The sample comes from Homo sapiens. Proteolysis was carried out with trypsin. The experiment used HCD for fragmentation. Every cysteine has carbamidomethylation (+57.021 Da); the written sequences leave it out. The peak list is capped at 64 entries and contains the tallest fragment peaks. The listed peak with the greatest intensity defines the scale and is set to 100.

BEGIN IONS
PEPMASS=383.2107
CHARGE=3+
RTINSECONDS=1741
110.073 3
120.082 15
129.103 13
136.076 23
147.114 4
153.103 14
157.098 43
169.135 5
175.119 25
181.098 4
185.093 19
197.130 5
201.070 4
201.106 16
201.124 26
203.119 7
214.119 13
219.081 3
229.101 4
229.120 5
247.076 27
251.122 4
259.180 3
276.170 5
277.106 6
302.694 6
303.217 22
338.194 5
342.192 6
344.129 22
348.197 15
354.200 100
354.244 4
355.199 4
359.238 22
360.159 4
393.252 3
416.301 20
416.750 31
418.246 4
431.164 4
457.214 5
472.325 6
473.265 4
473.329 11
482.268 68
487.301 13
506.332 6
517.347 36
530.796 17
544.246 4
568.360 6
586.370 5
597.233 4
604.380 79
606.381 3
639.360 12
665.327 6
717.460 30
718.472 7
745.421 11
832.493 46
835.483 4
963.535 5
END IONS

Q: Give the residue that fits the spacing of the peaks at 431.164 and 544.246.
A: Gap: 113.082 | Match: leucine or isoleucine (L/I) | Residue mass: 113.084

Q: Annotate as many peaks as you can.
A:
354.200 → y9+++
604.380 → y5
482.268 → y8++
832.493 → y7
157.098 → a2
517.347 → y4
416.750 → y7++
717.460 → y6
247.076 → int(MD)
201.124 → int(LS)
175.119 → y1
303.217 → y2
359.238 → y6++
344.129 → int(PMD)
416.301 → y3
185.093 → b2
530.796 → y9++
201.106 → int(PM-CO)
302.694 → y5++
586.370 → y5-H2O
457.214 → int(PMDL)
229.120 → int(DL)
963.535 → y8
431.164 → b4
360.159 → int(MDL)
473.265 → y8-H2O++
229.101 → int(PM)
544.246 → b5
259.180 → y4++
219.081 → int(MD-CO)

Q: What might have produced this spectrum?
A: SPMDLSTIKR - very strong, 99%